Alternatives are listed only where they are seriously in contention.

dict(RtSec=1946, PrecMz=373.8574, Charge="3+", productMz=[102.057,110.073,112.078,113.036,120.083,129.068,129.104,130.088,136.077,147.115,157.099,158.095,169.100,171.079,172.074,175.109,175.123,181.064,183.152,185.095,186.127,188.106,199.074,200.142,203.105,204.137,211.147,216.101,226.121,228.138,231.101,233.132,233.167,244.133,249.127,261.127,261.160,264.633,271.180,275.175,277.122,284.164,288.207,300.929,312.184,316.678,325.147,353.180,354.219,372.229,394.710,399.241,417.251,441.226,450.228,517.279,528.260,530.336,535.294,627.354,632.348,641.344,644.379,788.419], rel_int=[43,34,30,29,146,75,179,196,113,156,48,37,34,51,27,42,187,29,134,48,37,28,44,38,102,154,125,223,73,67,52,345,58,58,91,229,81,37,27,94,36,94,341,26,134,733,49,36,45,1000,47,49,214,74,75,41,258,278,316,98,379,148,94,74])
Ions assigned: {"y1 +R": 175.123, "y2 +H": 312.184, "y3 +E": 441.226, "y4 +S": 528.260, "y4^2": 264.633, "y5 +L": 641.344, "y6 +F": 788.419, "y6^2": 394.710, "b2 +TT": 203.105, "y1-NH3": 158.095, "y7-H2O^2": 450.228, "b2-H2O": 185.095, "a2": 175.109, "imm. E": 102.057, "imm. H": 110.073, "imm. F": 120.083}
Proposed peptide: TTEFLSEHR
Conf.: 0.99
Next best: none
Mods: none
Elemental formula: C48H74N14O17
Calculated mass: 1118.5356 Da
Share of listed intensity explained: 18%
Bond coverage: 7 of 8
Measured neutral mass: 1118.550 Da

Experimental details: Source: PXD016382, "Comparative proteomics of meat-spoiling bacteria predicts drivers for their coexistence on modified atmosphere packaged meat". The sample: material: bacterial cells; medium: meat simulation medium; time: exponential growth phase. Enzymatic digestion was performed using trypsin. Instrument: Q Exactive HF-X; fragmentation: HCD.